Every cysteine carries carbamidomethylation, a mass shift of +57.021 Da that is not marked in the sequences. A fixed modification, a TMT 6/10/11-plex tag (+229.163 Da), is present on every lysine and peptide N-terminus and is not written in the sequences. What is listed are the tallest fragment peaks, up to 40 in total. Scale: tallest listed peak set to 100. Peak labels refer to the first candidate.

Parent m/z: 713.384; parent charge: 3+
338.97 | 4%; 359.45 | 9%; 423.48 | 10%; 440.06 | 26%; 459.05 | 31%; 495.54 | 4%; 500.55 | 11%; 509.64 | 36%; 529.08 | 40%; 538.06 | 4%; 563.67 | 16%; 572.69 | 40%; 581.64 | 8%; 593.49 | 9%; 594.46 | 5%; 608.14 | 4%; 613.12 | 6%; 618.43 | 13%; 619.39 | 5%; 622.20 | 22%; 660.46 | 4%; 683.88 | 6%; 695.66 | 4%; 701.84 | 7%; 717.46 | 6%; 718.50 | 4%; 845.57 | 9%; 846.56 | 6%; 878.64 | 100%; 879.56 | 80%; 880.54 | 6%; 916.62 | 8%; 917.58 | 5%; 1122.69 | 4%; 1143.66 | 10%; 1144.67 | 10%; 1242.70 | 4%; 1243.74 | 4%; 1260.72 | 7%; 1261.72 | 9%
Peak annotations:
359.45: b5++
423.48: b6++
440.06: y8++
459.05: b7++
509.64: b8++
529.08: b9-H2O++
538.06: b9++
572.69: b10-H2O++
581.64: b10++
593.49: y5
618.43: b4
619.39: b4 M+1
622.20: b11-H2O++
717.46: b5
845.57: b6
846.56: b6 M+1
878.64: y8 or b16++
916.62: b7
917.58: b7 M+1
1143.66: b10-H2O
1144.67: b10-NH3
1242.70: b11-H2O
1243.74: b11-NH3
1260.72: b11
Candidates, best first:
1. TDTAVQATGSVPSTPIAHR | 0.90
Modified residues: only the fixed ones
Chemical formula: C88[13C]4H153N26[15N]O31
Matched intensity: 71%
From protein: Nuclear distribution protein nudE homolog 1 (NDE1, Q9NXR1)
Location: 202-220
Taxon: Homo sapiens
Precursor neutral mass: 2137.130 Da

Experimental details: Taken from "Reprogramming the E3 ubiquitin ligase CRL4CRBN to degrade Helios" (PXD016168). The sample was sourced from Homo sapiens. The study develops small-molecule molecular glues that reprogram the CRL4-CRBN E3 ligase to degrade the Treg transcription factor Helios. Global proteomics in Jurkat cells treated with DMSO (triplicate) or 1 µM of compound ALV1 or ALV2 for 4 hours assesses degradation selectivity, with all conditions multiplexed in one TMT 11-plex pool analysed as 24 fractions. Conditions of this sample: run type: fraction series; strain: Jurkat; material: cells; health: T-cell acute lymphoblastic leukemia cell line; time: 4 hours; tmt channels: vehicle (DMSO) x3, ALV1 1 µM, ALV2 1 µM; fraction: 16. Protein cleavage by trypsin. Spectra were recorded on Orbitrap Fusion Lumos using CID fragmentation. Fragment m/z values are accurate only to about 0.5.